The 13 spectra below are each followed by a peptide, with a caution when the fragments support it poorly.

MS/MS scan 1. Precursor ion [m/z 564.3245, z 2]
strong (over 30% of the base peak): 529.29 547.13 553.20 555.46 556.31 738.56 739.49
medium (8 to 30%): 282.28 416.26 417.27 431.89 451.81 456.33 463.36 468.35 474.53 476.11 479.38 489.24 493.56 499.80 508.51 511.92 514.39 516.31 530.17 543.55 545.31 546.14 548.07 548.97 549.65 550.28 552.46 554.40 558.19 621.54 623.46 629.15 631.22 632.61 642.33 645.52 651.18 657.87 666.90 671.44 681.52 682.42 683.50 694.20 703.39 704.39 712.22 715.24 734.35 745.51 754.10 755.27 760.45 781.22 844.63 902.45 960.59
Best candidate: EAVADLIIQR, toss-up, 50%; or none of these, toss-up, 50%
Fragment annotation: b3-H2O = 282.28, y3 = 416.26, y4 = 529.29, y4 isotope = 530.17, precursor-H2O++ = 555.46, y5 = 642.33

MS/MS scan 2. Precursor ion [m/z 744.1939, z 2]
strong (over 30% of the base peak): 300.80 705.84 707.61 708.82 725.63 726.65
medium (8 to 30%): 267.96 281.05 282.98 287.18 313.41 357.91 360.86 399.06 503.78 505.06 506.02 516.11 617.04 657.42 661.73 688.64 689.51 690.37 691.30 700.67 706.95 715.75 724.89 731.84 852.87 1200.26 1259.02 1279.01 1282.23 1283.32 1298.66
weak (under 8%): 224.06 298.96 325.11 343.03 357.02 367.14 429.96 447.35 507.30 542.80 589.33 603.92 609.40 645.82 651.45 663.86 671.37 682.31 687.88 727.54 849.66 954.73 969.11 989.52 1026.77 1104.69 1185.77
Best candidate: not identified

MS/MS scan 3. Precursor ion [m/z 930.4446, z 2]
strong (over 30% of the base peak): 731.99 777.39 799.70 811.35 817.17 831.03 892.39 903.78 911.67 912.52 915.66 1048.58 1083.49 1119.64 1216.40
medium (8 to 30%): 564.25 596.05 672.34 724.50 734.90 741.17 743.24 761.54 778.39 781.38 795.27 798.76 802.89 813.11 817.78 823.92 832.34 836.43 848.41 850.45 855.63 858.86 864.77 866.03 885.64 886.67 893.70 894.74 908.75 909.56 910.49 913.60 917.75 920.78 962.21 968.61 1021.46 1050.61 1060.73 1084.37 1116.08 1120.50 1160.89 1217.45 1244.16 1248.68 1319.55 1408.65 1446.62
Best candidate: none found

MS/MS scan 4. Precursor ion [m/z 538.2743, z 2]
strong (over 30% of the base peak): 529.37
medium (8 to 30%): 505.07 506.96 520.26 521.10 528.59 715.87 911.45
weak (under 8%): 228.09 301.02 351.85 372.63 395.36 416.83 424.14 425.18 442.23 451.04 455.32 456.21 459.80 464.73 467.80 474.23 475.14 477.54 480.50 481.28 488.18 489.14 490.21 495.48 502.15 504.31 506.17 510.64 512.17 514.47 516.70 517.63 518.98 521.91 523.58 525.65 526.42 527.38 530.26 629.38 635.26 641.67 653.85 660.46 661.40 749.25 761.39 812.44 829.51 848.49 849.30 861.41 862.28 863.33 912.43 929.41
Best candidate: QVSTLHYVE, likely, 80%; or none of these, long shot, 20%
Fragment annotation: b2 = 228.09, b5-NH3 = 512.17, y5 = 660.46, y6 = 761.39, b7-NH3 = 812.44, b7 = 829.51, y7 = 848.49, b8-NH3 = 911.45, b8-NH3 isotope = 912.43

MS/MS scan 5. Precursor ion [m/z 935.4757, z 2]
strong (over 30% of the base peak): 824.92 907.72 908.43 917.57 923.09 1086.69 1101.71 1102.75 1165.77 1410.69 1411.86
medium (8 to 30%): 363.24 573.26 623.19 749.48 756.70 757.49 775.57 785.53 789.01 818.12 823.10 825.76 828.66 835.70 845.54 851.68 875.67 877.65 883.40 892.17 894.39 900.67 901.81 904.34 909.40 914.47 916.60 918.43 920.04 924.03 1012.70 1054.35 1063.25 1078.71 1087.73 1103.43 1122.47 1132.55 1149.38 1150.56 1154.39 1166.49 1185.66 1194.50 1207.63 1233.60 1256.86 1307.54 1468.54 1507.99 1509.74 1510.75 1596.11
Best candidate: GM[Oxidation]GVVGSTSNILDFITSR, long shot, 35%; or none of these, likely, 65%
Fragment annotation: y3 = 363.24, y5 = 623.19, y7 = 851.68, y9 = 1078.71, b12 = 1132.55, y10 = 1165.77, y13 = 1410.69, y13 isotope = 1411.86, y14 = 1509.74, y14 isotope = 1510.75

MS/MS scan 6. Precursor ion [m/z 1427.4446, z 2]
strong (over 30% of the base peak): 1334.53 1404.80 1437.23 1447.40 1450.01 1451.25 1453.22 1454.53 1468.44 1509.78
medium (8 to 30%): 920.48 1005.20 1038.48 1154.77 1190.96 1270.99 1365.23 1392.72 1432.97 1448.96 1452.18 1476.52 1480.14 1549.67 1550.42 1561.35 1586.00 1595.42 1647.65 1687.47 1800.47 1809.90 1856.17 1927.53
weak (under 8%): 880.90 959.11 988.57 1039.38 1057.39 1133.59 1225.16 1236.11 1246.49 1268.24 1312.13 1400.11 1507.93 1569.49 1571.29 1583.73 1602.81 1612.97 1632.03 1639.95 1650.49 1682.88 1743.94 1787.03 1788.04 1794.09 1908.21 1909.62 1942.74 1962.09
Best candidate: unassigned

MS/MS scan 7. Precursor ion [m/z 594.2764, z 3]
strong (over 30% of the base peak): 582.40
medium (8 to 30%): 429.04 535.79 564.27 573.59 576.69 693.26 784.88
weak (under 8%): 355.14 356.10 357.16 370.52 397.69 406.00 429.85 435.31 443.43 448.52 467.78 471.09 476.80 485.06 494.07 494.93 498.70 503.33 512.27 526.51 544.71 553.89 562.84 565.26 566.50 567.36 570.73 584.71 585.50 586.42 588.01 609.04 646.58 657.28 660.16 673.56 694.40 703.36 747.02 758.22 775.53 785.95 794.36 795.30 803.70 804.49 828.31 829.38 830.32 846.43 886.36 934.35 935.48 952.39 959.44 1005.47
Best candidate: unassigned

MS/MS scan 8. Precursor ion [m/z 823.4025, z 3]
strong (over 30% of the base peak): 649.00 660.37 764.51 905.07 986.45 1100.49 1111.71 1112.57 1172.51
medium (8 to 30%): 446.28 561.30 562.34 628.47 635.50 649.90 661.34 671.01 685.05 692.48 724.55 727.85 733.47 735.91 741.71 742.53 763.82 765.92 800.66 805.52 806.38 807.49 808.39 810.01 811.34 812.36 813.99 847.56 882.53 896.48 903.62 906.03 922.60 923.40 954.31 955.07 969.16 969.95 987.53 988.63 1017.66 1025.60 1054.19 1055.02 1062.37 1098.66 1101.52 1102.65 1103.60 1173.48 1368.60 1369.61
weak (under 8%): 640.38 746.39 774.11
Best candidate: VFYAFEHM[Oxidation]EVGGVVLNDSPSVR, toss-up, 40%; or none of these, toss-up, 60%
Fragment annotation: b5 = 628.47, b10++ = 635.50, y6 = 660.37, y6 isotope = 661.34, b12++ = 692.48, y20+++ or b13++ = 741.71, y7 = 774.11, b16++ = 905.07, y9 = 986.45, y9 isotope = 987.53, y20++ = 1111.71

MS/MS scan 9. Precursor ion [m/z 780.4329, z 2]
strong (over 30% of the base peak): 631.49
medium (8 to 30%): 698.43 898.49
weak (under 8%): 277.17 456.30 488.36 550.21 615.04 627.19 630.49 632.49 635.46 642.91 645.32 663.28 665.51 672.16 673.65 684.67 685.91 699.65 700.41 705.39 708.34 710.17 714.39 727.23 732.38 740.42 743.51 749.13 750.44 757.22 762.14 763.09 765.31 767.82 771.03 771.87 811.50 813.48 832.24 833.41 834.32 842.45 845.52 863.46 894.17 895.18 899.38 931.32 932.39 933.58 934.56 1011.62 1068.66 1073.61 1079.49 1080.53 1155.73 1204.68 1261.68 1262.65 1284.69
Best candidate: no reliable match

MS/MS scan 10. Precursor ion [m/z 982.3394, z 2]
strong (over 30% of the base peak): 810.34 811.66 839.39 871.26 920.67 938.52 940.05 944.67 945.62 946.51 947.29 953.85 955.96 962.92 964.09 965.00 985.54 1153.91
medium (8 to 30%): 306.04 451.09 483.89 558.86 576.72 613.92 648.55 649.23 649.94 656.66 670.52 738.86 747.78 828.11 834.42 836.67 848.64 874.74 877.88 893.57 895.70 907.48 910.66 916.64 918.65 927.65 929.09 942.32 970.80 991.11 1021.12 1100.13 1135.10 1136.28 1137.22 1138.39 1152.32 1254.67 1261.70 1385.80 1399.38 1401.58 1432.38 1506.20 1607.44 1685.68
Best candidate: no reliable match

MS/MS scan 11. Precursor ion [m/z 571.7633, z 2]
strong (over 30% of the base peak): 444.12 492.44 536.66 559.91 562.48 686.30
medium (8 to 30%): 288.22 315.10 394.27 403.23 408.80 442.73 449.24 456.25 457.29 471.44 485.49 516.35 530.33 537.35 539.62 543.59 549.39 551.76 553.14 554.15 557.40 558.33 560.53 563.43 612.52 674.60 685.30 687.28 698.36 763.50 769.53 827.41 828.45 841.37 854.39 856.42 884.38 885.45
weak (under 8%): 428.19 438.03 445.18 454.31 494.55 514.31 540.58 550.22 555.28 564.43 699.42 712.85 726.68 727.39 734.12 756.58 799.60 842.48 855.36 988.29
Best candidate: QEAEQTGSHR, toss-up, 50%; or none of these, toss-up, 50%
Fragment annotation: y4 = 456.25, y4 isotope = 457.29, y5 = 557.40, precursor-H2O++ = 562.48, y6 = 685.30, b7-NH3 = 727.39

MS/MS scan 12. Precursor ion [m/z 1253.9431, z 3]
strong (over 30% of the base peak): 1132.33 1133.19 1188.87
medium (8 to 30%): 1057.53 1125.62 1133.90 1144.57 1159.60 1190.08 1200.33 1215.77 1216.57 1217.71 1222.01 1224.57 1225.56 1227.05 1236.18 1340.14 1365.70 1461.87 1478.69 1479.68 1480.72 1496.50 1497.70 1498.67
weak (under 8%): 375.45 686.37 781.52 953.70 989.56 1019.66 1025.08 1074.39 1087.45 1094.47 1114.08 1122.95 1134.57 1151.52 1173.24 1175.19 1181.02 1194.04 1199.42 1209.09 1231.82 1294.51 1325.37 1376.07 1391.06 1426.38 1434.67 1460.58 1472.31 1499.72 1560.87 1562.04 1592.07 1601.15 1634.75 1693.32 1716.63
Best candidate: no reliable match

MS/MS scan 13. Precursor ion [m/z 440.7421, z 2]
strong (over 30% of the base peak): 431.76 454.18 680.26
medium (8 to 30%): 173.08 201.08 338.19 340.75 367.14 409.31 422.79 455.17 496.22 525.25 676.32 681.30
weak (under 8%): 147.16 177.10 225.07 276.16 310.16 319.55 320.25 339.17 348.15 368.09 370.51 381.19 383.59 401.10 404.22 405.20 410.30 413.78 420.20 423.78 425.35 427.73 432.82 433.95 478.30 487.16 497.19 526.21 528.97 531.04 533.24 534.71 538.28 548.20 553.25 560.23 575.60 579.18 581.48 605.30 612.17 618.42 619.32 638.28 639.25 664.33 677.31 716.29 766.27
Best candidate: ELLASGYK, very likely, 95%
Precursor mass error: -0.6 ppm
Protein's organism: Ceratopteris richardii
Fragment annotation: y1 = 147.16, b2-H2O = 225.07, y2 = 310.16, b3-H2O = 338.19, y3 = 367.14, y3 isotope = 368.09, b4-H2O = 409.31, b4-H2O isotope = 410.30, precursor-H2O++ = 431.76, y4 = 454.18, y4 isotope = 455.17, b5-H2O = 496.22, b5-H2O isotope = 497.19, y5 = 525.25, y5 isotope = 526.21, b6-H2O = 553.25, y6 = 638.28, y6 isotope = 639.25, b7-H2O = 716.29

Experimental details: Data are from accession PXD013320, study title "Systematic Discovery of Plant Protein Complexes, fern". The analysed material came from Ceratopteris richardii. Proteins were subjected to digestion with trypsin. Acquired on Orbitrap Fusion. Fragment masses are of low resolution, good to about 0.5 m/z.